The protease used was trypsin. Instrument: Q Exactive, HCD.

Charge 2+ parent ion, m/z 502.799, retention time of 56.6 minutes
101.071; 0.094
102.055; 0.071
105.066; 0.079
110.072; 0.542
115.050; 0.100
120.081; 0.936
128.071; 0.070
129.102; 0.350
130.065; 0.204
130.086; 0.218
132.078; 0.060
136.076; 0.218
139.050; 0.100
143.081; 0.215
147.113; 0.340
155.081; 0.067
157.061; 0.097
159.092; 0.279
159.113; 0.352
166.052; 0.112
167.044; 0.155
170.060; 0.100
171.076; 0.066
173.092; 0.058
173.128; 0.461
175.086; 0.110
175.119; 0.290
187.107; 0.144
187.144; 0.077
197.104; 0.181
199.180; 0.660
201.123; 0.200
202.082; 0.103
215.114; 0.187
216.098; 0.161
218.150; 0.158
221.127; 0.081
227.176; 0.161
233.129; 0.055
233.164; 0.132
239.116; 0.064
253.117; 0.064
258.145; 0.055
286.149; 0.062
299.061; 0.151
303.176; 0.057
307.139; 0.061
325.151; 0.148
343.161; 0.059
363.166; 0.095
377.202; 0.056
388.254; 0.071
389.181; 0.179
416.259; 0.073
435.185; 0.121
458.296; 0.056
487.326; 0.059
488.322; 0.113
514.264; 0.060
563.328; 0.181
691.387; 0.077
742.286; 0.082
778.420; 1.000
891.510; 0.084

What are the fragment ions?
- y1, 175.12
- y2, 303.18
- y3, 416.26
- y4, 563.33
- y5, 691.39
- y6, 778.42
- y7, 891.51
- b2, 227.18
- y2-NH3, 286.15
- a2, 199.18
- SQF internal, 363.17
- immonium Q, 101.07
- immonium F, 120.08

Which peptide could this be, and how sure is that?
LISQFLQR
Match confidence: secure, 99%

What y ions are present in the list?
y1, y2, y3, y4, y5, y6 and y7.